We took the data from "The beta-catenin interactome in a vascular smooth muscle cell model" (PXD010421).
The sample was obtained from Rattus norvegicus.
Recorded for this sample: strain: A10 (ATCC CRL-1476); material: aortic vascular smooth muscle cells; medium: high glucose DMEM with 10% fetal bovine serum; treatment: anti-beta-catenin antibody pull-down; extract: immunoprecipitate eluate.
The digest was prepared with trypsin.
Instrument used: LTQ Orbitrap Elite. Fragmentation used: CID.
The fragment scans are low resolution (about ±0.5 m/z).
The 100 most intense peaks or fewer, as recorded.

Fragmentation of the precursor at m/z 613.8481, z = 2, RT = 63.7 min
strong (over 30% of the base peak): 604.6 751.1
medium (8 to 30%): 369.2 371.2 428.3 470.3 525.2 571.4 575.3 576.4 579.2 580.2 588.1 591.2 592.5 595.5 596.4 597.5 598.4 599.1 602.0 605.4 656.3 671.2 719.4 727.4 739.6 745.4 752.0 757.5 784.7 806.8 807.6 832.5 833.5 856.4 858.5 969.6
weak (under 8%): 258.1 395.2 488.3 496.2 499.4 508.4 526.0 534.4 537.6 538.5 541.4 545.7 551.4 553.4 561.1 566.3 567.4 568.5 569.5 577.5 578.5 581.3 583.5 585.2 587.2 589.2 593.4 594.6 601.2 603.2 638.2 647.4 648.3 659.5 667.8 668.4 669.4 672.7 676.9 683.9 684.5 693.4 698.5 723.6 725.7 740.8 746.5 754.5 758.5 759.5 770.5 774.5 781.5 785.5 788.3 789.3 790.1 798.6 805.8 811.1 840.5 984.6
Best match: (+57.02)-TVLVTWTPPR
Match confidence: 85%
PTMs: carbamidomethylation on the N-terminus | Formula: C57H91N15O15 | Calculated monoisotopic mass: 1225.6819 Da | Error: -0.2 ppm | Share of listed intensity explained: 27% | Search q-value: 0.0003 | Taxon: Rattus norvegicus | Order not shown by the fragments: T1-V2, V4-T5, W6-T7, P8-R10
Assignments: {"369.2": "y3+", "656.3": "y5+", "856.4": "y7+", "969.6": "y8+", "258.1": "b2+", "371.2": "b3+", "571.4": "b5+", "858.5": "b7+", "553.4": "b5-H2O+", "840.5": "b7-H2O+", "470.3": "y4+ or b4+", "757.5": "y6+ or b6+", "604.6": "precursor-H2O++"}